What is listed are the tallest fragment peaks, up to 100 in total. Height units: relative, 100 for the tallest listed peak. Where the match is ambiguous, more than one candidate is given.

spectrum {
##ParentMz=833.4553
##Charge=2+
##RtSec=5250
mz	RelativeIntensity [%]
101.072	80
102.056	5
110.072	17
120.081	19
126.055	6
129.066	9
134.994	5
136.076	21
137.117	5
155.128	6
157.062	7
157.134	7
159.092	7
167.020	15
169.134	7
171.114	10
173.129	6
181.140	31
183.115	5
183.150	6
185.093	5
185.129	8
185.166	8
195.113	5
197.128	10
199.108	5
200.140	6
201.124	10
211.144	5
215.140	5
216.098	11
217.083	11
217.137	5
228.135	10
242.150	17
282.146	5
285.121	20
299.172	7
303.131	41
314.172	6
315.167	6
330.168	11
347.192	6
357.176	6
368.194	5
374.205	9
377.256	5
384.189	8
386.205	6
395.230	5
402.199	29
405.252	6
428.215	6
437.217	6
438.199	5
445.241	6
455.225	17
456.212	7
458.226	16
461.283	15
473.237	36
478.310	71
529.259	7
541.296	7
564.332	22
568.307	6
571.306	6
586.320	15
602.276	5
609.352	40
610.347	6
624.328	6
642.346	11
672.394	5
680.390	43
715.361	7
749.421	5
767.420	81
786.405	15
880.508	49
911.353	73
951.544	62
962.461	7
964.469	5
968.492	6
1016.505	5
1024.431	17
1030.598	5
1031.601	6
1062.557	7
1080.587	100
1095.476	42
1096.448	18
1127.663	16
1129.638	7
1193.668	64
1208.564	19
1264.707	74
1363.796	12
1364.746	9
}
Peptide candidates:
  SSQVAIEALSAMPTVR[Label:13C(6)] (99%)
Mods: a heavy SILAC label on R16
Monoisotopic mass: 1664.8863 Da
Error: +5.9 ppm
Explained intensity: 63%
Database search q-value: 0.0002
Protein: Antigen peptide transporter 1 (TAP1, Q03518)
Taxon: Homo sapiens
Precursor neutral mass: 1664.896 Da
Order taken from the database: S1-Q3, P13-V15
What each peak is:
181.140,y1
478.310,y4
609.352,y5
680.390,y6
767.420,y7
880.508,y8
951.544,y9
1080.587,y10
1193.668,y11
1264.707,y12
303.131,b3
402.199,b4
473.237,b5
586.320,b6
715.361,b7
786.405,b8
461.283,y4-NH3
157.062,b2-H2O
285.121,b3-H2O
384.189,b4-H2O
455.225,b5-H2O
456.212,b5-NH3
568.307,b6-H2O
374.205,a4
445.241,a5
157.134,internal AI-CO
171.114,internal VA
173.129,internal LS-CO
183.115,internal LS-H2O
185.129,internal AI
199.108,internal PT
200.140,internal QV-CO
201.124,internal LS
216.098,internal SQ
228.135,internal QV
299.172,internal QVA
314.172,internal AIE
315.167,internal SQV
386.205,internal SQVA
101.072,immonium Q
102.056,immonium E

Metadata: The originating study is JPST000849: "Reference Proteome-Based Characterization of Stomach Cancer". Sample origin: Homo sapiens. The sample: strain: SNU-16; material: cells; health: stomach cancer; fraction: fraction 6. Proteins were cut into peptides with trypsin. Measured on Q Exactive (HCD).